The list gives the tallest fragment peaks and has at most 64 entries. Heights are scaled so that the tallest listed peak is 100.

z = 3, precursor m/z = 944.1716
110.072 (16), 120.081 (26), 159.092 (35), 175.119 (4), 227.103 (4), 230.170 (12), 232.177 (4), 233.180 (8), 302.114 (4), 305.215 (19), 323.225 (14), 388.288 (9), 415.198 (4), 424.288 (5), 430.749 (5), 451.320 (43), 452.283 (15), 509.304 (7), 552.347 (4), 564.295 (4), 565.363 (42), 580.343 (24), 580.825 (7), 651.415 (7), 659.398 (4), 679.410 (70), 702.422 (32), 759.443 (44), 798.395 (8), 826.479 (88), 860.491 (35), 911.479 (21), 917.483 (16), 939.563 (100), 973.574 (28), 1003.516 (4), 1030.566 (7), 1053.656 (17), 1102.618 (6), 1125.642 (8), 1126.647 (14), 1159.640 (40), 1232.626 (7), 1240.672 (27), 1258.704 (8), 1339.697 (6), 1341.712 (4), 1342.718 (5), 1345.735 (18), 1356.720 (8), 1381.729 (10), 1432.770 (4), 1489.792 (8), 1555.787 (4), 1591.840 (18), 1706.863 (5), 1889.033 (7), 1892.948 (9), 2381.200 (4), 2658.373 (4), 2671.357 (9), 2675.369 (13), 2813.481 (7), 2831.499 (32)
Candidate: (tmtpro)-FGAVFLWDTGSSVGELTGHNK(tmtpro)
Probability correct: 0.99
PTMs: a TMTpro tag on the N-terminus and a TMTpro tag on K21
Molecular formula: C117[13C]14H198N28[15N]4O37
Monoisotopic mass: 2829.4947 Da
Precursor mass error: -0.6 ppm
Protein's organism: Python bivittatus
Observed mass: 2829.493 Da
Stretches of unproven order: none
Peak assignments: {"110.072": "H immonium", "120.081": "F immonium", "159.092": "W immonium", "302.114": "WD internal", "305.215": "intact tag", "415.198": "LWD internal", "424.288": "a1", "430.749": "y5 2+", "451.320": "y1", "452.283": "b1", "509.304": "b2", "552.347": "a3", "565.363": "y2", "580.343": "b3", "651.415": "a4", "679.410": "b4", "702.422": "y3", "759.443": "y4", "826.479": "b5", "860.491": "y5", "939.563": "b6", "973.574": "y6", "1102.618": "y7", "1125.642": "b7", "1159.640": "y8", "1240.672": "b8", "1258.704": "y9", "1341.712": "b9", "1342.718": "b9 isotope", "1345.735": "y10", "1432.770": "y11", "1489.792": "y12"}

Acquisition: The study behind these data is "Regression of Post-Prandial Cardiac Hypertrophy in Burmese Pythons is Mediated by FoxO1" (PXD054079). The sample was taken from Python bivittatus. The sample: material: heart ventricle tissue; mixed: pooled feeding timepoints (TMT multiplex). Digest: trypsin. The peptides were measured on Q Exactive HF-X. The peak lists were processed by MaxQuant, which moves fragments of known charge to their 1+ m/z.